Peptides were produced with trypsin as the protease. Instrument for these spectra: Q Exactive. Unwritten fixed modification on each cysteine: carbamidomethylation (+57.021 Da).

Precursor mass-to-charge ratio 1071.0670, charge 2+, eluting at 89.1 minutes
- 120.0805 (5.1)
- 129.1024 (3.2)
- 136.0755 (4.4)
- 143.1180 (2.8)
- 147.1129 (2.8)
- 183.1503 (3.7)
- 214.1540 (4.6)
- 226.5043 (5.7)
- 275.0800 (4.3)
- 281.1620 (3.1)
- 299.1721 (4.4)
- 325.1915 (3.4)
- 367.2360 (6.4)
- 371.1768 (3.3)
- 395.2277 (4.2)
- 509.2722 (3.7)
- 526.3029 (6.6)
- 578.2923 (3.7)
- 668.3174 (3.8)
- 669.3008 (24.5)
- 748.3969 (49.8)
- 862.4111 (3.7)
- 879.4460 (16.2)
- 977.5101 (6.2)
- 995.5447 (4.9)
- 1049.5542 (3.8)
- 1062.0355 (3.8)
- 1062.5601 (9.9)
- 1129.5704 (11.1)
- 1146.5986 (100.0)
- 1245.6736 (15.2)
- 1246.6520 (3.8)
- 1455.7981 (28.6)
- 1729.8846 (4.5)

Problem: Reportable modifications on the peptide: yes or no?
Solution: No, there is none to report.

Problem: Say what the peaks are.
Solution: 129.1024 y1-H2O | 136.0755 Imm-Y | 147.1129 y1 | 214.1540 a2 | 275.0800 int NC | 281.1620 b3-H2O | 299.1721 b3 | 325.1915 int PIN | 367.2360 int IVPG | 371.1768 int CPI | 395.2277 b4-NH3 | 509.2722 b5-NH3 | 526.3029 b5 | 668.3174 b6-H2O | 669.3008 b6-NH3 | 748.3969 y6 | 862.4111 y7-NH3 | 879.4460 y7 | 977.5101 b9-H2O | 995.5447 b9 | 1049.5542 y9 | 1062.5601 prec-NH3^2 | 1129.5704 y10-NH3 | 1146.5986 y10 | 1245.6736 y11 | 1455.7981 y13 | 1729.8846 y15

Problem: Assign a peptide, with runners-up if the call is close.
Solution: QIGINCPIVPGIMPINNYK (confident)